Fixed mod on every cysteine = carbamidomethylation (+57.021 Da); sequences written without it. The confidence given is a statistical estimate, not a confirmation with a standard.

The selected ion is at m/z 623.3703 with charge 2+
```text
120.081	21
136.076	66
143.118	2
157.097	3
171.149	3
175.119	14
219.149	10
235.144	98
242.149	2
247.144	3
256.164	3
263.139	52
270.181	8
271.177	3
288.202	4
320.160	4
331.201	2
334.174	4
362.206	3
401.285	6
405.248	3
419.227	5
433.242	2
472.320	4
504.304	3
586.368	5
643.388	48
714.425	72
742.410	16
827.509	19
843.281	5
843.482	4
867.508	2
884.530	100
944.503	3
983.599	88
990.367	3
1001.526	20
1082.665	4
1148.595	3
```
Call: YVVGLAGNAILR
ID confidence: 0.99
PTMs: none; Molecular formula: C57H96N16O15; Theoretical neutral mass: 1244.7241 Da; Precursor error: +1.6 ppm; Share of listed intensity explained: 84%; Bond coverage: 11 of 11; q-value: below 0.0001; Species: Homo sapiens; Peptide ends: one end was not made by the enzyme; Order not fixed by the main ion series: none
Fragment annotation:
y9: 884.530
a2: 235.144
y10: 983.599
y7: 714.425
Imm-Y: 136.076
b2: 263.139
y6: 643.388
y8: 827.509
y1: 175.119
internal VGL: 270.181
y3: 401.285
y5: 586.368
b4: 419.227
y4: 472.320
y2: 288.202
y11: 1082.665
internal VVG: 256.164
y2-NH3: 271.177
internal VG: 157.097
b3: 362.206
y9-NH3: 867.508
internal GLA: 242.149

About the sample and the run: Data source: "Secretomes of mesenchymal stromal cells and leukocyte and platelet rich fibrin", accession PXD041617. Taxonomy: Homo sapiens. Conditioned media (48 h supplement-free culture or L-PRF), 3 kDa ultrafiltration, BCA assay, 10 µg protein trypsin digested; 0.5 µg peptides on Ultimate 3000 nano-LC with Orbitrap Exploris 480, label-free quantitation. Sample details: material: L-PRF conditioned medium; extract: conditioned medium, 3 kDa ultrafiltration. The sample was digested using trypsin. Fragmentation = HCD.